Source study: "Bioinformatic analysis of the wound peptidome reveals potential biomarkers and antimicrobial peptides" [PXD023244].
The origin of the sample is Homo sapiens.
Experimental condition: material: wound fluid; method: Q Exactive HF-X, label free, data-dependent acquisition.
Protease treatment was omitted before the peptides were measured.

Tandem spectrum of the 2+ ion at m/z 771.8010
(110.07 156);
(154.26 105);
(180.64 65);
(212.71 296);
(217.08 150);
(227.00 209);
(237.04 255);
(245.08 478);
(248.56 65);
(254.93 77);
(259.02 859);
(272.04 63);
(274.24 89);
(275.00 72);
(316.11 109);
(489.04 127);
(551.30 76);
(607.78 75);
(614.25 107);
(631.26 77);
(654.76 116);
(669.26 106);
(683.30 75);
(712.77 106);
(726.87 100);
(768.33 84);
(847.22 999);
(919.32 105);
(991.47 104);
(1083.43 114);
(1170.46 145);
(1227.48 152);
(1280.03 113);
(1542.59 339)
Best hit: DEAGSEADHEGTHST
Conf.: 0.90
Formula: C59H87N19O30; Explained intensity: 31%; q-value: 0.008; Organism: Homo sapiens; Neutral mass: 1541.587 Da; Residues whose order the peaks leave open: D1-E2, E6-D8, E10-T15
Labelled peaks:
* 245.08 = b2
* 1542.59 = prec
* 110.07 = immonium H
* 1227.48 = y12
* 217.08 = a2
* 1170.46 = y11
* 1083.43 = y10
* 316.11 = b3
* 614.25 = y12++
* 768.33 = y7
* 631.26 = y6